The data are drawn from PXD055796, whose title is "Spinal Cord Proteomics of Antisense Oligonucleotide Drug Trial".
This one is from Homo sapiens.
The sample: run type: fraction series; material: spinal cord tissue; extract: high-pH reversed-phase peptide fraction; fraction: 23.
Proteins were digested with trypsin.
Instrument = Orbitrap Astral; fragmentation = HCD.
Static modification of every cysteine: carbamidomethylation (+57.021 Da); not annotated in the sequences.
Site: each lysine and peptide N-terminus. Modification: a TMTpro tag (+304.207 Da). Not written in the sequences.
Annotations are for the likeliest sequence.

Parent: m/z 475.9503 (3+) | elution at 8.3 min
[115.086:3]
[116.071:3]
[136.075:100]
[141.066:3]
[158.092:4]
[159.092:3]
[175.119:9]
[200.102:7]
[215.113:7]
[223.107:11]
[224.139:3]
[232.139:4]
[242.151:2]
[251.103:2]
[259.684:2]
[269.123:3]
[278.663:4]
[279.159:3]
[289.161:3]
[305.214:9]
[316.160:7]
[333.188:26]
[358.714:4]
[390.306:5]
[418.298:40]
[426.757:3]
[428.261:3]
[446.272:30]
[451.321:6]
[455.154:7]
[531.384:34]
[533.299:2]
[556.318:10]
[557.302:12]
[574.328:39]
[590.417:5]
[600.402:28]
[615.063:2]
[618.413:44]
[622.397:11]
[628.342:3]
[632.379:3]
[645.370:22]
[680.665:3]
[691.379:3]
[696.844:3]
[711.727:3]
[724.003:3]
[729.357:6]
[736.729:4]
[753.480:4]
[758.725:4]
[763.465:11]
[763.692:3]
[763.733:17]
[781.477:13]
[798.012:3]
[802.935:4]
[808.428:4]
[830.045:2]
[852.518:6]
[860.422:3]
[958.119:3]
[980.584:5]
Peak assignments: {"imm Y": 136.075, "y1-NH3": 158.092, "y1": 175.119, "AQ internal": 200.102, "y2-NH3": 215.113, "SY-CO internal": 223.107, "y2": 232.139, "QL internal": 242.151, "SY internal": 251.103, "y5-H2O 2+": 278.663, "y5-NH3 2+": 279.159, "tag ion": 305.214, "y3-NH3": 316.160, "y3": 333.188, "a1": 390.306, "b1": 418.298, "y4-H2O": 428.261, "y4": 446.272, "b2": 531.384, "y5-H2O": 556.318, "y5-NH3": 557.302, "y5": 574.328, "a3": 590.417, "b3-H2O": 600.402, "b3": 618.413, "y6-NH3": 628.342, "y6": 645.370, "a4": 753.480, "b4-H2O": 763.465, "b4": 781.477, "y7": 808.428, "b5": 852.518, "b6": 980.584}
Sequences that fit:
#1 LISYAQLTGR [0.99]
Mods: only the fixed ones
Formula: C58[13C]7H109N15[15N]2O18
Theoretical neutral mass: 1424.8312 Da
Precursor error: -1.5 ppm
Matched intensity: 80%
Cleavages seen: 9 of 9
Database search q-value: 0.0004
Protein match: von Willebrand factor A domain-containing protein 5A (VWA5A, O00534)
Taxon: Homo sapiens
Precursor neutral mass: 1424.829 Da
Order taken from the database: none